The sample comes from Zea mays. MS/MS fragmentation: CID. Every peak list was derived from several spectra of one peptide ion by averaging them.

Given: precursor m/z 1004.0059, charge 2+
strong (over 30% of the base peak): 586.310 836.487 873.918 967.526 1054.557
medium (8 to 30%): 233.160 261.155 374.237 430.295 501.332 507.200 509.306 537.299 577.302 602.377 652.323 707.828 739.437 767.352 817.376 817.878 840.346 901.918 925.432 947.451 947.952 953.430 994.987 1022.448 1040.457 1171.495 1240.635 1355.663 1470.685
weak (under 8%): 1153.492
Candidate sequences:
- IFLYDDWSMPHTAAVLK (confidence 0.99)
PTMs: none
Explained intensity: 88%
Protein: Auxin-binding protein 1 (ABP1, P13689)
Location: 168-184
Protein's organism: Zea mays
Identified fragments:
y8: 836.49
y15^2: 873.92
y10: 1054.56
y9: 967.53
b6: 767.35
y14^2 iso1: 817.88
b3: 374.24
y14^2: 817.38
parent-H2O^2: 994.99
b2: 261.16
b5: 652.32
b7: 953.43
y16^2 iso1: 947.95
y11: 1240.64
y6: 602.38
b8: 1040.46
a7: 925.43
y16^2: 947.45
y4: 430.30
y5: 501.33
b4: 537.30
y12: 1355.66
b9: 1171.50
b8-H2O: 1022.45
a4: 509.31
y7: 739.44
internal-LYDD: 507.20
a2: 233.16
y13: 1470.69
internal-PHTAAV: 577.30
b9-H2O: 1153.49